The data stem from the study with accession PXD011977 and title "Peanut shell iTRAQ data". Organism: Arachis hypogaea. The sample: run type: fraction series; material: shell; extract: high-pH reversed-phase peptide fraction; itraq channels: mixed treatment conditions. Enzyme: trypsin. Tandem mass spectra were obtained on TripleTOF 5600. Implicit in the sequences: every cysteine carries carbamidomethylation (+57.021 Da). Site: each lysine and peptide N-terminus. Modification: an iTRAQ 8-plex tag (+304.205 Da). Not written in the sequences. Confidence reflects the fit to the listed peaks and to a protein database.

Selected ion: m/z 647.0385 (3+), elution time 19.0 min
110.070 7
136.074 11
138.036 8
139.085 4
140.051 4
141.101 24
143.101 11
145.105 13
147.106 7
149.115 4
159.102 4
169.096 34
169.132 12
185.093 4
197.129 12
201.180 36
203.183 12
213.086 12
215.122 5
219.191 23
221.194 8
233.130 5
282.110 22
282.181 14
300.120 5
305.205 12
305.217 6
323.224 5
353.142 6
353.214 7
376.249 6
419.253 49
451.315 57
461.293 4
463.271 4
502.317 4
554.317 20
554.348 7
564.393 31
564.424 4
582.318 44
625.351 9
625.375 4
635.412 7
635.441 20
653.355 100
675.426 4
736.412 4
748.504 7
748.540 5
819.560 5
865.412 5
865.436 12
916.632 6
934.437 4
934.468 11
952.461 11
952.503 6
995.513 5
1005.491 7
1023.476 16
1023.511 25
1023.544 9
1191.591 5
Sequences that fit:
- NYAPDSAPALAIK (confidence 99%)
Modifications: only the fixed ones | Theoretical neutral mass: 1938.1036 Da | Matched intensity: 63% | Order not fixed by the main ion series: P4-D5
Annotated peaks:
  451.32 y1
  564.39 y2
  635.44 y3
  819.56 y5
  419.25 b1
  582.32 b2
  653.36 b3
  865.44 b5
  952.46 b6
  1023.51 b7
  1191.59 b9
  934.47 b6-H2O
  1005.49 b7-H2O
  554.32 a2
  625.35 a3
  995.51 a7
  141.10 internal AP-CO
  169.10 internal AP
  185.09 internal PD-CO
  213.09 internal PD
  282.11 internal PDS-H2O
  282.18 internal PAL
  300.12 internal PDS
  136.07 Y immonium